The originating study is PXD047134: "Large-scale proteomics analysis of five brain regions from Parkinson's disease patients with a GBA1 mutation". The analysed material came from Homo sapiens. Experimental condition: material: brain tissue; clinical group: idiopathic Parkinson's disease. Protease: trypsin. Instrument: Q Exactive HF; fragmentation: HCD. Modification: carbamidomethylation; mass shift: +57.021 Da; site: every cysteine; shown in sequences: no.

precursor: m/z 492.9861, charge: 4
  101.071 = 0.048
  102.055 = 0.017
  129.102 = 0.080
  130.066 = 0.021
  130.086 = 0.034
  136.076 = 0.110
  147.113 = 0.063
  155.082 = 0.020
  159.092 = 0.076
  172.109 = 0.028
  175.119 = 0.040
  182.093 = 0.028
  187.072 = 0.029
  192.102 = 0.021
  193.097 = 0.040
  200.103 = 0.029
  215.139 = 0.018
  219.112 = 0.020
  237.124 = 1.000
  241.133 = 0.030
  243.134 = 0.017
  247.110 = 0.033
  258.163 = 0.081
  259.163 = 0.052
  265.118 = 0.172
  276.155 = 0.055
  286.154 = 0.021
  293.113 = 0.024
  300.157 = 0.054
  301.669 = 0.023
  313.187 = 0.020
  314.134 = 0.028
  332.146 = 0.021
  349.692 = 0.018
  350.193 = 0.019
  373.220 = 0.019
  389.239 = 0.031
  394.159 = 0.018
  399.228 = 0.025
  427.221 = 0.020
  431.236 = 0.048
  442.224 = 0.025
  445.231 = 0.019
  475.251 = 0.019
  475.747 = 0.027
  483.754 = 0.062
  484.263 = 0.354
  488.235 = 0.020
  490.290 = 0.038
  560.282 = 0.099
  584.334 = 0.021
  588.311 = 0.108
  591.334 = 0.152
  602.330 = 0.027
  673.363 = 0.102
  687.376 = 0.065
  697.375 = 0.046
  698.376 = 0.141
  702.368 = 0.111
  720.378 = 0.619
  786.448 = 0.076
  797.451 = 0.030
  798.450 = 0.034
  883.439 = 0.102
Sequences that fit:
- NDDDQKIEQD[Dehydrated]GIKPEDK (30%)
- something else (70%)
Fragment ions:
  101.071 = 0.048 imm(Q)
  102.055 = 0.017 imm(E)
  129.102 = 0.080 y1-H2O+
  130.066 = 0.021 ?
  130.086 = 0.034 y1-NH3+
  136.076 = 0.110 ?
  147.113 = 0.063 y1+
  155.082 = 0.020 ?
  159.092 = 0.076 ?
  172.109 = 0.028 ?
  175.119 = 0.040 ?
  182.093 = 0.028 ?
  187.072 = 0.029 ?
  192.102 = 0.021 ?
  193.097 = 0.040 ?
  200.103 = 0.029 ?
  215.139 = 0.018 ?
  219.112 = 0.020 ?
  237.124 = 1.000 ?
  241.133 = 0.030 ?
  243.134 = 0.017 ?
  247.110 = 0.033 ?
  258.163 = 0.081 ?
  259.163 = 0.052 ?
  265.118 = 0.172 ?
  276.155 = 0.055 ?
  286.154 = 0.021 ?
  293.113 = 0.024 ?
  300.157 = 0.054 y5-NH3++
  301.669 = 0.023 ?
  313.187 = 0.020 ?
  314.134 = 0.028 ?
  332.146 = 0.021 ?
  349.692 = 0.018 ?
  350.193 = 0.019 ?
  373.220 = 0.019 ?
  389.239 = 0.031 ?
  394.159 = 0.018 ?
  399.228 = 0.025 ?
  427.221 = 0.020 ?
  431.236 = 0.048 ?
  442.224 = 0.025 y8++
  445.231 = 0.019 ?
  475.251 = 0.019 ?
  475.747 = 0.027 ?
  483.754 = 0.062 ?
  484.263 = 0.354 ?
  488.235 = 0.020 y4+
  490.290 = 0.038 ?
  560.282 = 0.099 ?
  584.334 = 0.021 ?
  588.311 = 0.108 ?
  591.334 = 0.152 ?
  602.330 = 0.027 ?
  673.363 = 0.102 ?
  687.376 = 0.065 ?
  697.375 = 0.046 ?
  698.376 = 0.141 ?
  702.368 = 0.111 ?
  720.378 = 0.619 ?
  786.448 = 0.076 y7+
  797.451 = 0.030 ?
  798.450 = 0.034 ?
  883.439 = 0.102 y8+